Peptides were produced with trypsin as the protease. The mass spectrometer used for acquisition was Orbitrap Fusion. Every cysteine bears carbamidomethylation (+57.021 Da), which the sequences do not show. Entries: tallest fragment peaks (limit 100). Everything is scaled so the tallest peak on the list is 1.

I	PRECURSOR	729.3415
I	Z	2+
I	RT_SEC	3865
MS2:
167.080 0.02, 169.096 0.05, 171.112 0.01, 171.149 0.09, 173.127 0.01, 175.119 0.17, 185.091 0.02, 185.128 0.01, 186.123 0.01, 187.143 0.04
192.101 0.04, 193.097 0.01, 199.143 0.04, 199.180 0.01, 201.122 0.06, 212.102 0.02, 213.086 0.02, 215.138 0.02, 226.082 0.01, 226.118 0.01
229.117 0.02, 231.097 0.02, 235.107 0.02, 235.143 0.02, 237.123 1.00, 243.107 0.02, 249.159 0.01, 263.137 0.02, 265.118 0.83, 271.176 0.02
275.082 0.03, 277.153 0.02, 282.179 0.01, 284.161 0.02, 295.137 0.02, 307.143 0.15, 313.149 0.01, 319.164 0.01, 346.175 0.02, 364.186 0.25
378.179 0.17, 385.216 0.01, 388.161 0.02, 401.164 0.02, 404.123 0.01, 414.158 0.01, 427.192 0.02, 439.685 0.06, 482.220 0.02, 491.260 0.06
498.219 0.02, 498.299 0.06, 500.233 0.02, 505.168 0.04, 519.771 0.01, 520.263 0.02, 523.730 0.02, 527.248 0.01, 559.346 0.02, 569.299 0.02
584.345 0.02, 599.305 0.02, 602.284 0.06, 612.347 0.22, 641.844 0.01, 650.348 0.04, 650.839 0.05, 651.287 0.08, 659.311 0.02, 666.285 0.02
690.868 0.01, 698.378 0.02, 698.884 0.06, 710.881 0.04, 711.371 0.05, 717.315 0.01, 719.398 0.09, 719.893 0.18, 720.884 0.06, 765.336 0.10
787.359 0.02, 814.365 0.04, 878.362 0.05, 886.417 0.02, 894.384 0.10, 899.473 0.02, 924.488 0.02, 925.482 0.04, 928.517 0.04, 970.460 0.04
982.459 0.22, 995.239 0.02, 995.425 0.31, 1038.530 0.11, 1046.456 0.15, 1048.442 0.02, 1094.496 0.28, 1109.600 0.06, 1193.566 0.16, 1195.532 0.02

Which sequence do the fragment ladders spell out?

The precursor, m/z 729.3415 with charge state 2+, has neutral mass 1456.668 Da.

y series (read from the C-terminus; start 19.018, water plus a proton):
y2 307.143: +288.125 = a gap (could be C(+57.02) + K, in either order)
y3 378.179: +71.036 = A
y4 491.260: +113.081 = L/I
y5 651.287: +160.027 = C(+57.02)
y6 765.336: +114.049 = N
y7 894.384: +129.048 = E
y8 995.425: +101.041 = T
y9 1094.496: +99.071 = V
y10 1193.566: +99.070 = V
Step from the final y ion to the whole peptide (MH+): 264.11 = a gap (could be T + Y, in either order)

Reading from the N-terminal end, the b series starts at a proton (1.007):
b2 265.118: +264.111 = a gap (could be T + Y, in either order)
b3 364.186: +99.068 = V

Combined: (264.111 Da)VVTENCLA(288.125 Da). These steps give only the mass of each gap. Any L could be I.

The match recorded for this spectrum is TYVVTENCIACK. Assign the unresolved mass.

264.111 Da is TY, whose residues add up to 264.111.
288.125 Da is C(cam)K, whose residues add up to 288.126.
Peptide mass: 1456.669 Da (calculated).

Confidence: 0.99
Fragment matches:
ion	m/z
a2+	237.12
b2+	265.12
y8+	995.43
y9+	1094.50
b3+	364.19
y3+	378.18
y10+	1193.57
y2+	307.14
y6+	765.34
y7+	894.38
int VV-CO	171.15
y5+	651.29
y4+	491.26
int VT	201.12
int VV	199.14
int TENC	505.17
int NC	275.08
int TE	231.10
b3-H2O+	346.18
int YV	263.14
int NCI	388.16
int TE-H2O	213.09
int YV-CO	235.14
y8++	498.22
int ENC	404.12
int VT-CO	173.13
int IA	185.13